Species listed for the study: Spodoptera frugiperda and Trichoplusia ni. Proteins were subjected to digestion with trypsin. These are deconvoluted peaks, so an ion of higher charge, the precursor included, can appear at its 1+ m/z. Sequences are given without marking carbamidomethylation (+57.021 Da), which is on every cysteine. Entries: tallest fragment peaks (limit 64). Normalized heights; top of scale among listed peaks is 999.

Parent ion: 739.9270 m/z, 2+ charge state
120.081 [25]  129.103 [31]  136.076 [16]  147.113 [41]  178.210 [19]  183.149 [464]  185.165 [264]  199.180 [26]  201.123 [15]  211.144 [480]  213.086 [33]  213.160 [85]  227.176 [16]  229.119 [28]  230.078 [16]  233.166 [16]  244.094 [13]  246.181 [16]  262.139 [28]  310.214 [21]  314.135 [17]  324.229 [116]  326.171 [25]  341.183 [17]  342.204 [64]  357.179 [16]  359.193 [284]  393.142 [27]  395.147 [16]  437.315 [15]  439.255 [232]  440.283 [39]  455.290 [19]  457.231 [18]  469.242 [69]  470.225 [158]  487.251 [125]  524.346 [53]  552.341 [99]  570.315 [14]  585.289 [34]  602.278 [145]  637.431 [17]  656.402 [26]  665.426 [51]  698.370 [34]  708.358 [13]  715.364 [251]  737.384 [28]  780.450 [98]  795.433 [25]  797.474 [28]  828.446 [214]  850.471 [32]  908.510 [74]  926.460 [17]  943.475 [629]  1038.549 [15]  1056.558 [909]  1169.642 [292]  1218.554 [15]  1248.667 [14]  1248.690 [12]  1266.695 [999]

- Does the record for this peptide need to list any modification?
  No, none.

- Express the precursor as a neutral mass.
  A neutral mass of 1477.839 Da follows from (m/z − 1.00728) × 2.

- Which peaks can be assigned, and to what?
  147.113 [y1 +K], 262.139 [y2 +D], 359.193 [y3 +P], 487.251 [y4 +Q], 602.278 [y5 +D], 715.364 [y6 +L], 828.446 [y7 +I], 943.475 [y8 +D], 1056.558 [y9 +I], 1169.642 [y10 +L], 1266.695 [y11 +P], 213.160 [b2 +LV], 310.214 [b3 +P], 129.103 [y1-H2O], 341.183 [y3-H2O], 469.242 [y4-H2O], 470.225 [y4-NH3], 1038.549 [y9-H2O], 1248.690 [y11-H2O], 185.165 [a2], 183.149 [int. PL-CO], 199.180 [int. LI-CO], 201.123 [int. ID-CO], 211.144 [int. PL], 213.086 [int. PD], 227.176 [int. LI], 229.119 [int. ID], 244.094 [int. DQ], 324.229 [int. PLI], 342.204 [int. LID], 357.179 [int. LDQ], 439.255 [int. PLID], 455.290 [int. LIDI], 457.231 [int. DILD], 552.341 [int. PLIDI], 665.426 [int. PLIDIL]

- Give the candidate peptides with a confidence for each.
  LVPLIDILDQPDK
Estimated confidence: confident

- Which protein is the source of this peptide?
  Uncharacterized protein LOC113495268 (LOC113495268, A0A7E5VN32, Trichoplusia ni), residues 566 to 578 (shared; other genes: 1).

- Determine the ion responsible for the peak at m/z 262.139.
  The signal at m/z 262.139 is annotated y2: the last 2 residues (DK), charge 1+.